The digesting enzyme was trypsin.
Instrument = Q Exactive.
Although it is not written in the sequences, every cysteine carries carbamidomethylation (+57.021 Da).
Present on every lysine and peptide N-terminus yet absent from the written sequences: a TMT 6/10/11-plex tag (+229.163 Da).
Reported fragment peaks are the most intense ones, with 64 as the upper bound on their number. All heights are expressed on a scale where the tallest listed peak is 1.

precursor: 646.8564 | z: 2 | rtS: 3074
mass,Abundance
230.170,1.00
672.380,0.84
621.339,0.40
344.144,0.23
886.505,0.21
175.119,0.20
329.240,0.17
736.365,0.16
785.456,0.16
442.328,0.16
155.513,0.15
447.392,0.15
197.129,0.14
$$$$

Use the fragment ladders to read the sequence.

Precursor m/z 646.8564, charge 2+, neutral mass 1291.698 Da.

y series, C-terminal residue first, counted from water plus a proton (19.018):
y1 175.119: +156.101 = R
y(n) 621.339: +446.220 = residues left unassigned
y(n) 736.365: +115.026 = D
Gap between the last y ion and the whole peptide (MH+): 556.34 = residues left unassigned

b ladder from the N-terminus, baseline proton = 1.007:
b1 329.240: +328.233 = V with the terminal +229.16
b2 442.328: +113.088 = L/I
b4 672.380: +230.052 = perhaps D + D
b5 785.456: +113.076 = L/I
b6 886.505: +101.049 = T
Gap from the last b ion to MH+ - H2O: 388.19 = residues left unassigned

Given the precursor mass, the b ion at 442.328 and the y ion at 736.365 break bonds that are 115.02 apart: D
Given the precursor mass, the b ion at 886.505 and the y ion at 175.119 break bonds that are 232.09 apart: a gap that may be M + T (this step gives no order)

So far the sequence reads VLDDLT<232.09>R, with masses in place of the unread parts. I and L are not distinguished.

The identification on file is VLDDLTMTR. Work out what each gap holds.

- MT: calculated 232.088, observed 232.09
Total: 1291.701 Da calculated, 1291.698 Da from the precursor.

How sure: 99%
Peaks accounted for: 230.170 = cleaved tag; 672.380 = b4; 621.339 = y5; 344.144 = int. LDD; 886.505 = b6; 175.119 = y1; 329.240 = b1; 736.365 = y6; 785.456 = b5; 442.328 = b2